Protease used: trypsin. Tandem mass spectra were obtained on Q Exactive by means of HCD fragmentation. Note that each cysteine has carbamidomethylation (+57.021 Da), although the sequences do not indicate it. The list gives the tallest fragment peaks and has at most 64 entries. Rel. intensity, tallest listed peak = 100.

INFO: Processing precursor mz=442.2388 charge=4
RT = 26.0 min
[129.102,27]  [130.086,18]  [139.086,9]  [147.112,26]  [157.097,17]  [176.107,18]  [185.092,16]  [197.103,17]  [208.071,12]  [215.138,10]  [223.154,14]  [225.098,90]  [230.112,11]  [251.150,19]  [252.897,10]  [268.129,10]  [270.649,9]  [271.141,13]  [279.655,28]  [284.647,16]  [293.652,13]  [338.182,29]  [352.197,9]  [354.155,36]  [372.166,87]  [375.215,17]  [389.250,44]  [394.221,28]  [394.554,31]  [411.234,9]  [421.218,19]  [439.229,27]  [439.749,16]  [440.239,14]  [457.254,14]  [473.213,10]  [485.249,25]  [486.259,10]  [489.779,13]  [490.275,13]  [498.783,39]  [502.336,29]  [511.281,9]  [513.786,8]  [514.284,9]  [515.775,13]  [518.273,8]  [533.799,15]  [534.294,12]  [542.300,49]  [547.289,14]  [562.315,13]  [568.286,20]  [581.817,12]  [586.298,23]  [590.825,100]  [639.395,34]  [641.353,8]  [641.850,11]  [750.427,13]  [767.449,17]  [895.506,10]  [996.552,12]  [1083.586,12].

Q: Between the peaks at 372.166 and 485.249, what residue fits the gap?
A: Peak-to-peak difference 113.083; matches leucine or isoleucine (L/I), residue mass 113.084.

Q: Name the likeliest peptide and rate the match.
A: FSHITPSTQQHLK(gg)K (confidence 99%)

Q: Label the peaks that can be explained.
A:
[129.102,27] [y1-H2O]  [130.086,18] [y1-NH3]  [139.086,9] [n/a]  [147.112,26] [y1]  [157.097,17] [int PS-CO]  [176.107,18] [n/a]  [185.092,16] [int PS]  [197.103,17] [int SH-CO]  [208.071,12] [n/a]  [215.138,10] [int IT]  [223.154,14] [int HI-CO]  [225.098,90] [int SH]  [230.112,11] [int TQ]  [251.150,19] [int HI]  [252.897,10] [n/a]  [268.129,10] [n/a]  [270.649,9] [n/a]  [271.141,13] [n/a]  [279.655,28] [n/a]  [284.647,16] [b5-H2O++]  [293.652,13] [b5++]  [338.182,29] [int SHI]  [352.197,9] [int HIT]  [354.155,36] [b3-H2O]  [372.166,87] [b3]  [375.215,17] [n/a]  [389.250,44] [y2]  [394.221,28] [y9+++]  [394.554,31] [y9+++ 13C]  [411.234,9] [n/a]  [421.218,19] [n/a]  [439.229,27] [int SHIT]  [439.749,16] [y6-NH3++]  [440.239,14] [n/a]  [457.254,14] [a4]  [473.213,10] [n/a]  [485.249,25] [b4]  [486.259,10] [n/a]  [489.779,13] [y7-H2O++]  [490.275,13] [y7-NH3++]  [498.783,39] [y7++]  [502.336,29] [y3]  [511.281,9] [y12+++]  [513.786,8] [n/a]  [514.284,9] [n/a]  [515.775,13] [n/a]  [518.273,8] [n/a]  [533.799,15] [n/a]  [534.294,12] [n/a]  [542.300,49] [y8++]  [547.289,14] [n/a]  [562.315,13] [n/a]  [568.286,20] [b5-H2O]  [581.817,12] [y9-H2O++]  [586.298,23] [b5]  [590.825,100] [y9++]  [639.395,34] [y4]  [641.353,8] [y10++]  [641.850,11] [y10++ 13C]  [750.427,13] [y5-NH3]  [767.449,17] [y5]  [895.506,10] [y6]  [996.552,12] [y7]  [1083.586,12] [y8].